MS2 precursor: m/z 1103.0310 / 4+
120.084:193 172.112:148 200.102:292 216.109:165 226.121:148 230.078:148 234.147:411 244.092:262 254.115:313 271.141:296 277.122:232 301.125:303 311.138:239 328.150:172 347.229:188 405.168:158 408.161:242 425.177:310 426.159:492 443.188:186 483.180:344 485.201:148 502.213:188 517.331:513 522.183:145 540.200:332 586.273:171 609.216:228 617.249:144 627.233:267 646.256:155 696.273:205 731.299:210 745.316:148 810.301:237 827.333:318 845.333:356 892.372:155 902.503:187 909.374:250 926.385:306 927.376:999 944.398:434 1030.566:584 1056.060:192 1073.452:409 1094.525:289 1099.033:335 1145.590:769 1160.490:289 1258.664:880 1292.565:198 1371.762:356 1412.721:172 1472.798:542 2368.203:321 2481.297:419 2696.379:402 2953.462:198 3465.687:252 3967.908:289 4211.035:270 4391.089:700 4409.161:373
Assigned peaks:
234.147: y2 +SK
347.229: y3 +I
517.331: y5 +GI
902.503: y8 +NRD
1030.566: y9 +Q
1145.590: y10 +D
1258.664: y11 +I
1371.762: y12 +I
1472.798: y13 +T
1056.060: y18²⁺
2368.203: y20 +QE
2481.297: y21 +I
2696.379: y23 +SQ
1412.721: y24²⁺ +Q
2953.462: y25 +E
3465.687: y29
200.102: b2 +QA
271.141: b3 +A
443.188: b5 +GD
731.299: b9
845.333: b10 +N
944.398: b11 +V
254.115: b3-NH3
311.138: b4-NH3
425.177: b5-H2O
426.159: b5-NH3
483.180: b6-NH3
540.200: b7-NH3
627.233: b8-NH3
827.333: b10-H2O
926.385: b11-H2O
927.376: b11-NH3
1073.452: b12-H2O
1160.490: b13-H2O
230.078: GDG internal
244.092: DQ internal
408.161: MFE internal
Best match: QAAGDGGSSNVFSMFEQSQIQEYKEAFTIIDQNRDGIISK, 99%
Modified residues: none | Molecular formula: C190H294N52O67S | Monoisotopic mass: 4408.0918 Da | Precursor error: +0.7 ppm | Species: Dicentrarchus labrax | Precursor neutral mass: 4408.095 Da | Stretches of unproven order: Q1-A2, G4-D5, G6-S9, F12-F15, S18-Q19, Q21-E22, Y23-F27, N33-D35, G36-I37, S39-K40

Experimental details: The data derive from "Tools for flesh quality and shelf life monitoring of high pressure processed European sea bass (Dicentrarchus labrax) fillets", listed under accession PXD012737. The sample derives from Dicentrarchus labrax. The study tests how high pressure processing (600 MPa, 25 °C, 5 min) affects the quality and shelf life of European sea bass fillets stored at 2 °C, compared with unprocessed control fillets. Label-free SWATH-MS proteomics was run on pooled myofibrillar and sarcoplasmic protein extracts from control and processed fillets after short-term and long-term storage. Sample details: run type: pooled QC. The protease here was trypsin. Measurements were performed with TripleTOF 5600 as the instrument.